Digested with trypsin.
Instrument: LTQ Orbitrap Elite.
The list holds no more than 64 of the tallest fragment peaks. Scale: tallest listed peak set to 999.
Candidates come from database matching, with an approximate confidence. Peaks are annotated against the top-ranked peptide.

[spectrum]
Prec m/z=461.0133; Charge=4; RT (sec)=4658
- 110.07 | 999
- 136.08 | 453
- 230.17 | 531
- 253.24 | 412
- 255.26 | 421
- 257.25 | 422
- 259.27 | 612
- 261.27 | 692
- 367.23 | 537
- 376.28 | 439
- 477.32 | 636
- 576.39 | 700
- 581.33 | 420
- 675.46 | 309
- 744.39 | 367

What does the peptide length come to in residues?
The peptide is 12 residues long.

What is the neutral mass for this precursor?
M = (m/z − 1.00728) × 4 = 1840.024 Da.

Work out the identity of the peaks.
376.28: y1 +K[TMT6plex]
477.32: y2 +T
576.39: y3 +V
675.46: y4 +V
367.23: b1 +[TMT6plex]-H
581.33: b3 +VD
744.39: b4 +Y
110.07: Imm-H
136.08: Imm-Y
230.17: tag ion

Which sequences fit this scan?
1. [TMT6plex]-HVDYVADHVVTK[TMT6plex] [0.99]

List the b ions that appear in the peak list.
b1, b3 and b4.

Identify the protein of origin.
DNA topoisomerase 2 (MGAL_10B066694, A0A8B6FY98), residues 356 to 367.